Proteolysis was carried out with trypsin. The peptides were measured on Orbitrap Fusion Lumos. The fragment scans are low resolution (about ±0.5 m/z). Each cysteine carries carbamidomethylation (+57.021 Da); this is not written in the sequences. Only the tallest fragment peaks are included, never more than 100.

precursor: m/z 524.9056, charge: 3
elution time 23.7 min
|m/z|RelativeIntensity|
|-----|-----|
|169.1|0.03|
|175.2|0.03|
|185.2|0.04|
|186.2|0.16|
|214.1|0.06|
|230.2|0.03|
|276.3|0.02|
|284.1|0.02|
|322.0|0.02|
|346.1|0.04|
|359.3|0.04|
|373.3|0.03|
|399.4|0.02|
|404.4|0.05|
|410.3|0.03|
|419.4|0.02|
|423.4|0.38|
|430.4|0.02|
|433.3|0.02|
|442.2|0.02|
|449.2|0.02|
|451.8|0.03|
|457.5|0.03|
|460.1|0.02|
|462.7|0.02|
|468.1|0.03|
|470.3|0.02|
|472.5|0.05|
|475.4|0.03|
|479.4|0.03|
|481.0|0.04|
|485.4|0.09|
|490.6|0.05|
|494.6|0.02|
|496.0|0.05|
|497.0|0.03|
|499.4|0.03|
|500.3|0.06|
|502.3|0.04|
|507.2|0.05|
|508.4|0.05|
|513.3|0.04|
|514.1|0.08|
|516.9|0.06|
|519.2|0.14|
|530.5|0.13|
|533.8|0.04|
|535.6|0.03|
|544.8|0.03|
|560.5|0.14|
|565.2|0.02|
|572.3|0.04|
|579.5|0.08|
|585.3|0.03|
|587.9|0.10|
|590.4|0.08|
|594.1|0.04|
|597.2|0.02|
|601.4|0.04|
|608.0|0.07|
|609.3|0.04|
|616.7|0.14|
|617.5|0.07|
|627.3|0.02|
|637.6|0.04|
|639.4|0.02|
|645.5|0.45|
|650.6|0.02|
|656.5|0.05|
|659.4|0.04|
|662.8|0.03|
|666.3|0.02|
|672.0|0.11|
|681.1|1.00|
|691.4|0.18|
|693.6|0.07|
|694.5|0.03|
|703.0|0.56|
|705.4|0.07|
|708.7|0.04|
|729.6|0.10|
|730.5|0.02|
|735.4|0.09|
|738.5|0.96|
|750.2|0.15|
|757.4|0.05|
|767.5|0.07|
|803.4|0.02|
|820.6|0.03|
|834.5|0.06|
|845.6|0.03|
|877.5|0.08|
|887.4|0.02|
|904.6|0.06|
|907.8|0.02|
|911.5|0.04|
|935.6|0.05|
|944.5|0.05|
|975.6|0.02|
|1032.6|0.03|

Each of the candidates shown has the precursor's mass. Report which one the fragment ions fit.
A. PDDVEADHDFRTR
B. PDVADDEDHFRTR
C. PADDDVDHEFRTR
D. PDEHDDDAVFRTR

C; PADDDVDHEFRTR. The matched b and y ions number 7 for A, 6 for B, 17 for C and 9 for D.

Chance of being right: 0.99
Assigned peaks: 169.1 b2 | 175.2 y1 | 276.3 y2 | 284.1 b3 | 423.4 y6(2+) | 514.1 b5 | 519.2 precursor-18(3+) | 530.5 y8(2+) | 579.5 y4 or y9-17(2+) | 587.9 y9(2+) | 645.5 y10(2+) | 691.4 y5-17 or b12-17(2+) | 703.0 y11(2+) | 729.6 y12-18(2+) | 738.5 y12(2+) | 845.6 y6